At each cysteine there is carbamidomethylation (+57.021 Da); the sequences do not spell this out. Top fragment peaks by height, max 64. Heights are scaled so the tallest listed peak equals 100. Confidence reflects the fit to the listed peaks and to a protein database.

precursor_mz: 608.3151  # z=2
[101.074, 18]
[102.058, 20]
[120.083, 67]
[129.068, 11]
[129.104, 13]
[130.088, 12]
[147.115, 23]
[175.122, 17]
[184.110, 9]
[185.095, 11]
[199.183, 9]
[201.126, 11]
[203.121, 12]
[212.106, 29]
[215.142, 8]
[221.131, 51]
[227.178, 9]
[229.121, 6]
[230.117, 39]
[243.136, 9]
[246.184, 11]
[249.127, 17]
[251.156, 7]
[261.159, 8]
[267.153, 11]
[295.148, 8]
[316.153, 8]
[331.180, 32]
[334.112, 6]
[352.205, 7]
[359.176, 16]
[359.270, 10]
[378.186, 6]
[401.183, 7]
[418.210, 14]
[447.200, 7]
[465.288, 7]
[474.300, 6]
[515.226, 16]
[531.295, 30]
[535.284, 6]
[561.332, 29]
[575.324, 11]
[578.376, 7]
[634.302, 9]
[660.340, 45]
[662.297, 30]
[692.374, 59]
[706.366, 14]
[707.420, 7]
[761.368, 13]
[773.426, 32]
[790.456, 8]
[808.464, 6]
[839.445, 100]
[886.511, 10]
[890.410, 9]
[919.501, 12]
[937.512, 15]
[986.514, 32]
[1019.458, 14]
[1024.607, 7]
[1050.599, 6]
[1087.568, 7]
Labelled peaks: [(147.115, "y1 +K"), (246.184, "y2 +V"), (359.270, "y3 +L"), (474.300, "y4 +D"), (561.332, "y5 +S"), (692.374, "y6 +M"), (839.445, "y7 +F"), (986.514, "y8 +F"), (1087.568, "y9 +T"), (129.068, "b2 +GA"), (230.117, "b3 +T"), (129.104, "y1-H2O"), (130.088, "y1-NH3"), (535.284, "y9-H2O++"), (212.106, "b3-H2O"), (359.176, "b4-H2O"), (101.074, "a2"), (201.126, "int. DL-CO"), (221.131, "int. TF-CO"), (229.121, "int. DL"), (249.127, "int. TF"), (267.153, "int. FF-CO"), (295.148, "int. FF"), (316.153, "int. SDL"), (334.112, "int. MSD"), (447.200, "int. MSDL"), (120.083, "imm. F")]
Candidates:
1. GATFFMSDLVK: 99%
Calculated mass: 1214.6005 Da
Precursor error: +12.4 ppm
Matched intensity: 55%
Backbone bonds with an ion: 9 of 10
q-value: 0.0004
Observed mass: 1214.616 Da
Order not fixed by the main ion series: G1-A2
Looks chimeric with: IHTIIETELLEIQDR [z=3] - y1 175.122, b3 352.205, y3 418.210, b4 465.288, y4 531.295, b5 578.376, y5 660.340, b6 707.420, y6 773.426, b7 808.464, y7 886.511, b8 937.512, b9 1050.599

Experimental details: The sample was digested using trypsin. Instrument and fragmentation method: Q Exactive HF-X, HCD.